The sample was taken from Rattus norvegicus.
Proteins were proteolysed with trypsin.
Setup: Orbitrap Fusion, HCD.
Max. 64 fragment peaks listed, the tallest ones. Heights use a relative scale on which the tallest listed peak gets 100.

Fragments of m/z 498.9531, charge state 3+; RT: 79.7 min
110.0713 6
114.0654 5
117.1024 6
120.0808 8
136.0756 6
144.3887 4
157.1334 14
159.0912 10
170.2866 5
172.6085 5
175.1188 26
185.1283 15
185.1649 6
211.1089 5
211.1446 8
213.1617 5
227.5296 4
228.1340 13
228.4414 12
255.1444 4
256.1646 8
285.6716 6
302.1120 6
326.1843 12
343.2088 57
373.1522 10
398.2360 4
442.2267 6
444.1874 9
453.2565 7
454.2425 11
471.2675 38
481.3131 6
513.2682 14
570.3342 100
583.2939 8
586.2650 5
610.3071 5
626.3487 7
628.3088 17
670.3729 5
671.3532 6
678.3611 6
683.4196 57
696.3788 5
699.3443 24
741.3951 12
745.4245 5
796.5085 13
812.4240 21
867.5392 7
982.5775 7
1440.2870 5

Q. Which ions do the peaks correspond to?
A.
157.13: a2+
159.09: immonium W
175.12: y1+
185.13: b2+
185.16: int(IV-CO)
213.16: int(IV)
228.13: int(VQ)
256.16: b3+
285.67: y5++
302.11: int(WD)
326.18: y3-NH3+
343.21: y3+
373.15: int(AWD)
444.19: int(AAWD)
453.26: y4-H2O+
454.24: y4-NH3+
471.27: y4+
570.33: y5+
628.31: b6+
671.35: a7+
683.42: y6+
699.34: b7+
796.51: y7+
812.42: b8+
867.54: y8+

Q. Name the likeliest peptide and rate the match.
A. LAAAWDALIVQPAR
Chance of being right: 99%

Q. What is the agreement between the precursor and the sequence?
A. The mass error is +1.4 ppm, as the calculated m/z is 498.9524.

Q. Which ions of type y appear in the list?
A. y1, y3, y4, y5, y6, y7 and y8.

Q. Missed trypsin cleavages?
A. Missed cleavages: none.

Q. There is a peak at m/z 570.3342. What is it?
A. That's y5+ at m/z 570.3342, in other words the last 5 residues (VQPAR), charge 1+.